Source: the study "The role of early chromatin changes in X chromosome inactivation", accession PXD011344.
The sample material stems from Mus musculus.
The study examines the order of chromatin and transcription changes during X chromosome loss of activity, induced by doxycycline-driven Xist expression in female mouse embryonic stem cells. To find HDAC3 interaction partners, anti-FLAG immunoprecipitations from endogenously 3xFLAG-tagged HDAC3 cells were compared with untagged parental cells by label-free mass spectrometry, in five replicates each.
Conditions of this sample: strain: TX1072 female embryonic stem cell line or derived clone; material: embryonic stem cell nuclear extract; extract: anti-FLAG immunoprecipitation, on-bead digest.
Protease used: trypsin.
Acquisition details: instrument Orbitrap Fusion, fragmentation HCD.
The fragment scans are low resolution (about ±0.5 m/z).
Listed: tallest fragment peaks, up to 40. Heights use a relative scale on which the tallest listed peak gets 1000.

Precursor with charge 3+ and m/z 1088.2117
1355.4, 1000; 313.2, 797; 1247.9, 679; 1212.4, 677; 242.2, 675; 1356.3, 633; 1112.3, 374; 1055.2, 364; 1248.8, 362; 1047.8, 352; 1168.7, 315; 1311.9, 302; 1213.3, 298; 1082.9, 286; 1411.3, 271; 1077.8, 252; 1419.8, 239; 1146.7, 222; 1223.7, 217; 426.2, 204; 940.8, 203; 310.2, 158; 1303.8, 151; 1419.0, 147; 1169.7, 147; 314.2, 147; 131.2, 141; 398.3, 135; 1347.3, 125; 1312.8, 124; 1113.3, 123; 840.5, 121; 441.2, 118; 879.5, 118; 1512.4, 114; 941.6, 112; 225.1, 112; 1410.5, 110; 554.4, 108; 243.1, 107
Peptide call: LQALQSQASLESSSQRLPDGEVNAQESVYK (prob. 0.90)
Chemical formula: C137H224N40O52
Error: +0.6 ppm
Matched intensity: 58%
Backbone bonds with an ion: 12 of 29
From protein: Glutamine and serine-rich protein 1 (Qser1, A0A338P6K9)
Ions assigned:
| m/z | ion |
|---|---|
| 310.2 | y2 |
| 1223.7 | y11 |
| 1047.8 | y19²⁺ |
| 1112.3 | y20²⁺ |
| 1168.7 | y21²⁺ |
| 1212.4 | y22²⁺ |
| 1247.9 | y23²⁺ |
| 1311.9 | y24²⁺ |
| 1355.4 | y25²⁺ |
| 242.2 | b2 |
| 313.2 | b3 |
| 426.2 | b4 |
| 554.4 | b5 |
| 840.5 | b8 |
| 225.1 | b2-NH3 |
| 398.3 | a4 |
| 940.8 | y26-H2O³⁺ or y26-NH3³⁺ |